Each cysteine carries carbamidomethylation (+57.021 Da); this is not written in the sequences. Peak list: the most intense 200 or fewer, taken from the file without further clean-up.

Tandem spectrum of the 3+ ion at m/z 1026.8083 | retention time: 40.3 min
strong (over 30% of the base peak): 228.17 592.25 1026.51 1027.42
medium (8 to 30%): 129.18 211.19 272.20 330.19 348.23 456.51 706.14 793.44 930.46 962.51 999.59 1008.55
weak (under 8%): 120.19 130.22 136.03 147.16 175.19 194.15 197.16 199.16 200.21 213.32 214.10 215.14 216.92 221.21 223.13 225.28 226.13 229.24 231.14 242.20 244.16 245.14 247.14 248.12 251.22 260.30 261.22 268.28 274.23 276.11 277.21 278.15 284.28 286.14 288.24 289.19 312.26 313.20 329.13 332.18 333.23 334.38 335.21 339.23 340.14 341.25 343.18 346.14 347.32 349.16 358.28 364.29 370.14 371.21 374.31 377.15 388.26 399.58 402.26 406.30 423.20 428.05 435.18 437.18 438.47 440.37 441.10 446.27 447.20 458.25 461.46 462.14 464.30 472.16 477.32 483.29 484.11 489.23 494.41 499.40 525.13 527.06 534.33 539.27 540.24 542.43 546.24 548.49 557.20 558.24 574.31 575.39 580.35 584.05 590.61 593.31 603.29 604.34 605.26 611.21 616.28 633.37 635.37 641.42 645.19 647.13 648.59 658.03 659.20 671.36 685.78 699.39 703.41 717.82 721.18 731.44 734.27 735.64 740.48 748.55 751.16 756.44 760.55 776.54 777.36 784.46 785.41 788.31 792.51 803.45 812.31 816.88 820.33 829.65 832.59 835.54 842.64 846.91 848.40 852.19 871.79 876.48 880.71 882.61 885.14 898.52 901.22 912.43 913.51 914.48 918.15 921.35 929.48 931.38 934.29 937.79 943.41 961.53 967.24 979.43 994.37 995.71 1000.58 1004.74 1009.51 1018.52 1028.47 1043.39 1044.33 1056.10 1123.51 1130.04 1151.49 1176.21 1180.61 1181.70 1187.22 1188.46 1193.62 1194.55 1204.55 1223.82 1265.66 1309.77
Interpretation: VQIDTFKENEN[Deamidated]GEYTEHLHSASCQIK
Certainty: more likely than not, 80%
Alternatives: VQIDTFKEN[Deamidated]ENGEYTEHLHSASCQIK, less likely, 5%
Protein match: Alpha-globin transcription factor CP2 (TFCP2, Q12800) | Location: 211-236 | Species: Homo sapiens | Precursor neutral mass: 3077.403 Da
Assigned peaks for the leading candidate:
- 147.16: y1
- 260.30: y2
- 388.26: y3
- 635.37: y5
- 793.44: y7
- 930.46: y8
- 1180.61: y10
- 1309.77: y11
- 852.19: y14²⁺
- 880.71: y15²⁺
- 228.17: b2
- 341.25: b3
- 832.59: b7
- 961.53: b8
- 1204.55: b10
- 1018.52: b17²⁺
- 1187.22: b20²⁺
- 129.18: y1-H2O
- 242.20: y2-H2O
- 211.19: b2-NH3
- 200.21: a2
- 120.19: Imm-F
- 136.03: Imm-Y
- 931.38: y8 iso1
- 1181.70: y10 iso1

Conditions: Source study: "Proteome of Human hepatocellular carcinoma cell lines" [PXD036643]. Origin (species): Homo sapiens. Proteins were cut into peptides with trypsin. Run on Q Exactive HF, fragmented with HCD. The fragment scans are low resolution (about ±0.5 m/z).